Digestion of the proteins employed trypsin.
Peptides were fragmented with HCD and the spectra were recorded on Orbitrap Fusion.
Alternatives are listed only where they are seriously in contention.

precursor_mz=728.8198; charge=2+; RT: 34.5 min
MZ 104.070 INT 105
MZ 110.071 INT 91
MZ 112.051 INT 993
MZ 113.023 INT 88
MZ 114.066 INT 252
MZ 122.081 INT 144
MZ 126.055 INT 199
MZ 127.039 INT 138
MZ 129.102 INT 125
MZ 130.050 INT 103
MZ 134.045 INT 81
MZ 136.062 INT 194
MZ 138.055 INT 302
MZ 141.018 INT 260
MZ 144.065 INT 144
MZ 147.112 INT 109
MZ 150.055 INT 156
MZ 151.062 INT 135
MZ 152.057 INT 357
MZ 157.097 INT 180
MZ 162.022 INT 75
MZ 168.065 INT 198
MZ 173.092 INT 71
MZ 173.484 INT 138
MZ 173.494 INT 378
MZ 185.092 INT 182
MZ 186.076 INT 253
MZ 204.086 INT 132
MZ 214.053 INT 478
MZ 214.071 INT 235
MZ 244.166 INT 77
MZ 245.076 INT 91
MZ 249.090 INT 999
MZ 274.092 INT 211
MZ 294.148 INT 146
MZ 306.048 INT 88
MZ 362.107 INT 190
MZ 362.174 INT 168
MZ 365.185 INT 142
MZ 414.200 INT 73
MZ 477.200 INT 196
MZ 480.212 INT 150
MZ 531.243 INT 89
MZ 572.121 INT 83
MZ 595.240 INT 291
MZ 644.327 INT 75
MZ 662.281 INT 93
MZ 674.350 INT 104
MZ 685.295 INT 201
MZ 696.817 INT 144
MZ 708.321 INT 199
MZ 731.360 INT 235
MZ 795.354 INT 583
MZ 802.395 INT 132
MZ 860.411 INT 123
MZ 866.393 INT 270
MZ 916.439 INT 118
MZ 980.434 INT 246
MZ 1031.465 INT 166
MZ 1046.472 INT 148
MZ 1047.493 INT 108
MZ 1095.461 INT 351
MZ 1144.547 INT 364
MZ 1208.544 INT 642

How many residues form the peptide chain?
Number of residues: 13.

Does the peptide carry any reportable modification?
Yes: oxidation on M2 and oxidation on M12.

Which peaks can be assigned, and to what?
y1 +K = 147.112, y2 +M[Oxidation] = 294.148, y3 +A = 365.185, y4 +D = 480.212, y5 +D = 595.240, y6 +I = 708.321, y7 +S = 795.354, y8 +A = 866.393, y9 +N = 980.434, y10 +D = 1095.461, y11 +L = 1208.544, b2 +TM[Oxidation] = 249.090, b3 +L = 362.174, b4 +D = 477.200, b6 +NA = 662.281, y1-H2O = 129.102, y5-CH4SO = 531.243, y6-CH4SO = 644.327, y7-CH4SO = 731.360, y8-CH4SO = 802.395, y9-CH4SO = 916.439, y10-CH4SO = 1031.465, y11-CH4SO = 1144.547, b2-CH4SO = 185.092, p-CH4SO++ = 696.817, internal LDNA = 414.200

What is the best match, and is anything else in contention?
TM[Oxidation]LDNASIDDAM[Oxidation]K, high

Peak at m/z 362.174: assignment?
Peak m/z 362.174 -> b3: the first 3 residues (TML), charge 1+.